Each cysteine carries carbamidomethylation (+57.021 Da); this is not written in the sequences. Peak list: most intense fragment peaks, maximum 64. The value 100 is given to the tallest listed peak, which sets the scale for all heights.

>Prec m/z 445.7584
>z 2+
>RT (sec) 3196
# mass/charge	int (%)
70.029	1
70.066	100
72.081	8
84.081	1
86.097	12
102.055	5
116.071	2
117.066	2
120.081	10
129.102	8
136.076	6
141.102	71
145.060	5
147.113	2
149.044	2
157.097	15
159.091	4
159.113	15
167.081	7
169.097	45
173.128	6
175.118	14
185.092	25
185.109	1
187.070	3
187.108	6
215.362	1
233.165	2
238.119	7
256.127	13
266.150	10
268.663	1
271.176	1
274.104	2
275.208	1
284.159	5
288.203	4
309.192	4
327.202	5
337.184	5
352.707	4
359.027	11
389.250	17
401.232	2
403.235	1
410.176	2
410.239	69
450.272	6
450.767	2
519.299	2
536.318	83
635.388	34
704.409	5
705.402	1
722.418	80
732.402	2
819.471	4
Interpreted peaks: {"y1": 175.118, "y2": 288.203, "y3": 389.250, "y4": 536.318, "y4²⁺": 268.663, "y5": 635.388, "y6": 722.418, "y7": 819.471, "y7²⁺": 410.239, "b2": 169.097, "b3": 256.127, "y2-NH3": 271.176, "y5-H2O²⁺": 309.192, "y6-H2O": 704.409, "y6-H2O²⁺": 352.707, "y7-H2O²⁺": 401.232, "b3-H2O": 238.119, "b4-H2O": 337.184, "a2": 141.102, "internal-PS-CO": 157.097, "internal-SV-CO": 159.113, "internal-PS-H2O": 167.081, "internal-PS": 185.092, "internal-SV": 187.108, "internal-PSV-H2O": 266.150, "internal-PSV": 284.159, "imm(P)": 70.066, "imm(V)": 72.081, "imm(L/I)": 86.097, "imm(F)": 120.081}
Likeliest peptide: APSVFTLR - 0.99
Elemental formula: C41H67N11O11; Bond coverage: 7 of 7; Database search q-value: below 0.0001; Protein's organism: Nasonia vitripennis; Measured neutral mass: 889.502 Da; Stretches of unproven order: none

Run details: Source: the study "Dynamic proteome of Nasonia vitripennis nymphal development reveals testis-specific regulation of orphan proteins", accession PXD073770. Sample: Nasonia vitripennis. The proteins underwent trypsin digestion. Spectrometer: Q Exactive HF.